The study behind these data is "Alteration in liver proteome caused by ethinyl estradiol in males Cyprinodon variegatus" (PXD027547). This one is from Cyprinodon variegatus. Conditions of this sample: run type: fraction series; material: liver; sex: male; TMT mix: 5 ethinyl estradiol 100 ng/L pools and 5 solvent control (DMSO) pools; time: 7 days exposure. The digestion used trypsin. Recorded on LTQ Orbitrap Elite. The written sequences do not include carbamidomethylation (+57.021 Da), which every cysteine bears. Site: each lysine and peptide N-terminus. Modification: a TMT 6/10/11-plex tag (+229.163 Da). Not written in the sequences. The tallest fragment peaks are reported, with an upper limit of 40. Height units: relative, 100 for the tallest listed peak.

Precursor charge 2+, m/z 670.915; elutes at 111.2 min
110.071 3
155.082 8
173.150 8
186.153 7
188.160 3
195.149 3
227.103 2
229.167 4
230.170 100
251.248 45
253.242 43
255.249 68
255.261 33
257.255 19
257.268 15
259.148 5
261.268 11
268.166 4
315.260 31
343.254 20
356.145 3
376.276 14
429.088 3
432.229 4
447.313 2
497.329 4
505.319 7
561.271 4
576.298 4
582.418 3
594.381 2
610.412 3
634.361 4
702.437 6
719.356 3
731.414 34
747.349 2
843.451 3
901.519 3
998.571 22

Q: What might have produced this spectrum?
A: {"IPGLPEEK": 0.99}

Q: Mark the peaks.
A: 230.170 whole tag; 268.166 internal PGL; 315.260 a1; 343.254 b1; 356.145 internal PEE; 376.276 y1; 497.329 b3; 505.319 y2; 582.418 a4; 610.412 b4; 634.361 y3; 731.414 y4; 901.519 y6; 998.571 y7

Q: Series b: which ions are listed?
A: b1, b3 and b4.

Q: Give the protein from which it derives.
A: Aldehyde oxidase 6 (A0A3Q2DJQ9), residues 322 to 329 (shared; other genes: 2).